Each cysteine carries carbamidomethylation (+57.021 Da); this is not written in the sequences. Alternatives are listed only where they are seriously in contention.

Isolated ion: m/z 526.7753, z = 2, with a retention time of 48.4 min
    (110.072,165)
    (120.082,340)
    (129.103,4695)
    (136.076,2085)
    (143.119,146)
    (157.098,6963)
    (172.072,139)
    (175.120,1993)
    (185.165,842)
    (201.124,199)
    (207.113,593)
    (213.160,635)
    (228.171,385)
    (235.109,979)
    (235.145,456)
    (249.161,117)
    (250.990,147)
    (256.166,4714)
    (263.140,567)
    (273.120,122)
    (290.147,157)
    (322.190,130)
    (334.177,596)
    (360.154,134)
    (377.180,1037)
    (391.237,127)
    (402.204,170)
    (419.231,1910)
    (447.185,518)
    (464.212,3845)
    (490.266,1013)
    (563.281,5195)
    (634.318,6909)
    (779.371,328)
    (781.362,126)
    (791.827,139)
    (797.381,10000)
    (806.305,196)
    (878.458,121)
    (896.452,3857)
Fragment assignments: {"y1 +R": 175.120, "y2 +D": 290.147, "y3 +S": 377.180, "y4 +S": 464.212, "y5 +V": 563.281, "y6 +A": 634.318, "y7 +Y": 797.381, "y8 +V": 896.452, "b1 +(carb)-I": 157.098, "b2 +V": 256.166, "b3 +Y": 419.231, "b4 +A": 490.266, "y2-NH3": 273.120, "y3-NH3": 360.154, "y4-NH3": 447.185, "y7-H2O": 779.371, "a1": 129.103, "a2": 228.171, "a3": 391.237, "int YA-CO": 207.113, "int YA": 235.109, "int VY-CO": 235.145, "int VY": 263.140, "int VYA": 334.177, "immonium Y": 136.076}
Peptide matches: {"(carb)-IVYAVSSDR": "99%"}
Modifications: carbamylation on the N-terminus; Formula: C45H73N13O16; Theoretical neutral mass: 1051.5298 Da; Precursor error: +5.9 ppm; Intensity explained: 94%; Cleavages seen: 8 of 8; Protein match: Neuronal migration protein doublecortin (DCX, O43602)

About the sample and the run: This sample is of Homo sapiens origin. MS2 fragmentation method: HCD.